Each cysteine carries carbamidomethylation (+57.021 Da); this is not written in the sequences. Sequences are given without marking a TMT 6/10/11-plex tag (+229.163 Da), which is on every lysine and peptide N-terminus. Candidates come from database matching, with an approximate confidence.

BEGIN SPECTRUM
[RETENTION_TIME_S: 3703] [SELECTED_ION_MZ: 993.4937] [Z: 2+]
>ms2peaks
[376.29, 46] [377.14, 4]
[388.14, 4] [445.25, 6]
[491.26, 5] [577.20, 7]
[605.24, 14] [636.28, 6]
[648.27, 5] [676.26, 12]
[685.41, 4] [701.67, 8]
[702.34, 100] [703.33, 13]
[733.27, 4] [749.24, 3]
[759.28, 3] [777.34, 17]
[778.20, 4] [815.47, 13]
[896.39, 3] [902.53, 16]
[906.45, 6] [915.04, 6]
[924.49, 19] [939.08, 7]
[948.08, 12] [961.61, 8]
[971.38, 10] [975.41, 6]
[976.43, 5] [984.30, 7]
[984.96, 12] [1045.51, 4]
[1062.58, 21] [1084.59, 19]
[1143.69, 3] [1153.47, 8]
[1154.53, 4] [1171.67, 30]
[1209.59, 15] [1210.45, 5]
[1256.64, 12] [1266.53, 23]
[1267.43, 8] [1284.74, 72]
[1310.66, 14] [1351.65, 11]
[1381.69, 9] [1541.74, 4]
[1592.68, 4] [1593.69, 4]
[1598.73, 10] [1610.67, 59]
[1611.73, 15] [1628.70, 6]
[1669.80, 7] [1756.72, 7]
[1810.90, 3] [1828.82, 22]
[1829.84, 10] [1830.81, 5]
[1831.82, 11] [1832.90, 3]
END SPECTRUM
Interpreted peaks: [(376.29, "y1 +K"), (491.26, "y2 +D"), (702.34, "y4 +PN"), (815.47, "y5 +L"), (902.53, "y6 +S"), (1062.58, "y7 +C"), (1209.59, "y8 +F"), (1310.66, "y9 +T"), (1381.69, "y10 +A"), (1541.74, "y11 +C"), (1598.73, "y12 +G"), (1669.80, "y13 +A"), (388.14, "b2 +SA"), (445.25, "b3 +G"), (676.26, "b5 +CA"), (777.34, "b6 +T"), (924.49, "b7 +F"), (1084.59, "b8 +C"), (1171.67, "b9 +S"), (1284.74, "b10 +L"), (1610.67, "b13 +PND"), (685.41, "y4-NH3"), (1045.51, "y7-NH3"), (759.28, "b6-H2O"), (906.45, "b7-H2O"), (1153.47, "b9-H2O"), (1266.53, "b10-H2O"), (1592.68, "b13-H2O"), (577.20, "a4"), (648.27, "a5"), (749.24, "a6"), (896.39, "a7"), (1256.64, "a10"), (605.24, "b4 or y3"), (377.14, "y1 13C"), (703.33, "y4 13C"), (778.20, "b6 13C"), (1154.53, "b9-H2O 13C"), (1210.45, "y8 13C"), (1267.43, "b10-H2O 13C"), (1611.73, "b13 13C")]
Peptide candidates:
#1 SAGCATFCSLPNDK: high, 99%
PTMs: only the fixed ones | Chemical formula: C78[13C]8H138N20[15N]2O27S2 | Calculated mass: 1984.9752 Da | Precursor error: -1.2 ppm | Bonds covered: 12 of 13 | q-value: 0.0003 | Observed mass: 1984.973 Da | Cleavage: one end was not made by the enzyme

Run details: The biological source of the sample is Homo sapiens. Sample details: material: bronchoalveolar lavage fluid supernatant; mixed groups: active TB pretreatment and end of treatment in one TMT set; extract: albumin and IgG depleted, C18 StageTip fractionated peptides; fraction: fraction 3. The peptides come from proteins digested with trypsin. The spectra come from Orbitrap Fusion Lumos, and fragmentation was by CID. Fragment m/z values are accurate only to about 0.5.